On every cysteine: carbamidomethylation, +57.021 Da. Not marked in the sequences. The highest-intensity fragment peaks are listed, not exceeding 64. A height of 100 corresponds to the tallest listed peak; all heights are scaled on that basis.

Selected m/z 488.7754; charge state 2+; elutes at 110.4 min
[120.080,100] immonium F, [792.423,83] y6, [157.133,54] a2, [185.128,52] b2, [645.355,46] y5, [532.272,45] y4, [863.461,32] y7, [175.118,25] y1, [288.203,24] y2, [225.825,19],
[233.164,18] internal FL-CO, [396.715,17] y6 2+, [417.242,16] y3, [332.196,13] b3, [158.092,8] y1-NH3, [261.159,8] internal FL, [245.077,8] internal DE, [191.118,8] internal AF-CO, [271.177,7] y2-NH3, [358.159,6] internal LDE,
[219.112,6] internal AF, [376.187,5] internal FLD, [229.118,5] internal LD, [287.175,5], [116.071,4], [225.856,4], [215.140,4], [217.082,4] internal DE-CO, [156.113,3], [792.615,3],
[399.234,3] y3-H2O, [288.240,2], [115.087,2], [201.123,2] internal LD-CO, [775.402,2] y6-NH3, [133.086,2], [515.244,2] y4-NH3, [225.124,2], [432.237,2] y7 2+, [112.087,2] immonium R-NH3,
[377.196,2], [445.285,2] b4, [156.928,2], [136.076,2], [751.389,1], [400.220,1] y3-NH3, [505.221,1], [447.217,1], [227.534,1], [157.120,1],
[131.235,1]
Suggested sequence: LAFLDELR (prob. 0.99)
Modified residues: none
Elemental formula: C45H73N11O13
Monoisotopic mass: 975.5389 Da
Precursor error: -2.7 ppm
Bonds covered: 7 of 7
Protein's organism: Homo sapiens
Neutral mass: 975.536 Da
Order taken from the database: none

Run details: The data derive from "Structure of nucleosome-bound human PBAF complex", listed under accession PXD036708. Sample: Homo sapiens. Conditions of this sample: strain: Expi293F; material: purified recombinant PBAF complex bound to acetylated nucleosome; treatment: DSS cross-linking with ADP-BeF3. Proteolysis: trypsin. Mass spectrometer: Q Exactive. Fragmentation method: HCD.